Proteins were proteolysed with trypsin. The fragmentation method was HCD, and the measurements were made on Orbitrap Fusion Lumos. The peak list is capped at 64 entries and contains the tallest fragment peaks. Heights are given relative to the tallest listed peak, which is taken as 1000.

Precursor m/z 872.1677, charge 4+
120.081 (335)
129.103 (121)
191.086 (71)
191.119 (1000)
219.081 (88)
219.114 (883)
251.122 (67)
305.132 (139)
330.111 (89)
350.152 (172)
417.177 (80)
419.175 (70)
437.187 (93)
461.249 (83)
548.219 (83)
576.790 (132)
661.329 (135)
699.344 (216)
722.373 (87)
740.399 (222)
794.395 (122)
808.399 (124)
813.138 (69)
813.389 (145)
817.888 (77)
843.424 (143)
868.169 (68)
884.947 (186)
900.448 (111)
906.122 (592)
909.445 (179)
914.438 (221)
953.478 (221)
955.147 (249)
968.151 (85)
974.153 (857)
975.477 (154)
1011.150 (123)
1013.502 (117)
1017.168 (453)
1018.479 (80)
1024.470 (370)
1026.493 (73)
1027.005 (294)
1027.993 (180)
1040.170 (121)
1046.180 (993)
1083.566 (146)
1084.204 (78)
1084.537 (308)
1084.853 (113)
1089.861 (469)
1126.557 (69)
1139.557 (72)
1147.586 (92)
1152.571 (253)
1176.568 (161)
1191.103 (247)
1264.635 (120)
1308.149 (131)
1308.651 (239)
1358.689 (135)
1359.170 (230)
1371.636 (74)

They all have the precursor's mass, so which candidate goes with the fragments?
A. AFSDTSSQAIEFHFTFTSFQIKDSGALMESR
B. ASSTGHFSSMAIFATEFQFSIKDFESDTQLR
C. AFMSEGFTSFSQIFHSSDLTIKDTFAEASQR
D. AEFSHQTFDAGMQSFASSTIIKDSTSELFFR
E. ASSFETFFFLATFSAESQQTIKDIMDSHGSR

C; AFMSEGFTSFSQIFHSSDLTIKDTFAEASQR. Ion types: b and y; matched: 2 for A, 1 for B, 28 for C, 2 for D and 3 for E.

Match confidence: 99%
Fragment assignments:
461.249 y4
661.329 y6 +AE
808.399 y7 +F
909.445 y8 +T
1024.470 y9 +D
1152.571 y10 +K
576.790 y10^2
740.399 y13^2 +LTI
884.947 y16^2 +SSD
953.478 y17^2 +H
1027.005 y18^2 +F
1083.566 y19^2 +I
1147.586 y20^2 +Q
1191.103 y21^2 +S
794.395 y21^3
1264.635 y22^2 +F
843.424 y22^3
1308.149 y23^2 +S
1358.689 y24^2 +T
906.122 y24^3
955.147 y25^3 +F
974.153 y26^3 +G
1017.168 y27^3 +E
1046.180 y28^3 +S
1089.861 y29^3 +M
219.114 b2 +AF
350.152 b3 +M
437.187 b4 +S
1018.479 y18-NH3^2
419.175 b4-H2O
548.219 b5-H2O
191.119 a2
191.086 int MS-CO
219.081 int MS
120.081 F immonium
1308.651 y23^2 M+1